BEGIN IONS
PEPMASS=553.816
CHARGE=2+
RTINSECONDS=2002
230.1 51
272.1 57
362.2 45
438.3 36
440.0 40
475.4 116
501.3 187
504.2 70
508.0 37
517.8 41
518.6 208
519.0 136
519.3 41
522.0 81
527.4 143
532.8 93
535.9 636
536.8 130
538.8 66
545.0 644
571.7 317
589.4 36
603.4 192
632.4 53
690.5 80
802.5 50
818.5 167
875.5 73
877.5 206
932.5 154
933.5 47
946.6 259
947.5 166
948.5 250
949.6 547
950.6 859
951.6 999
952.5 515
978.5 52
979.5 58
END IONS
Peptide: [+304.2071]-GLQSQGGR [99%]
Modified residues: a TMTpro tag on the N-terminus; Calculated mass: 1105.6165 Da; Explained intensity: 21%; Protein: Putative tellurium resistance protein (KY5_7943c, A0A291QML5); Location: 13-20; Neutral mass: 1105.617 Da; Order taken from the database: none
Assigned peaks: 545.0 -> prec-H2O²⁺, 603.4 -> b3, 818.5 -> b5, 932.5 -> b7, 475.4 -> b2, 690.5 -> b4, 875.5 -> b6, 504.2 -> y5, 272.1 -> y3-NH3, 632.4 -> y6, 933.5 -> b7 iso1, 362.2 -> b1

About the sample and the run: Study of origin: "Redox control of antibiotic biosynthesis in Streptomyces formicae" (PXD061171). Species sampled: Streptomyces formicae. Sample conditions: material: whole-cell biomass; medium: SFM agar; time: 5 days growth. The peptides result from digestion with trypsin. Mass spectrometer: Orbitrap Eclipse. Fragmentation method: CID. Fragments were measured at unit resolution, so match them within 0.5 m/z.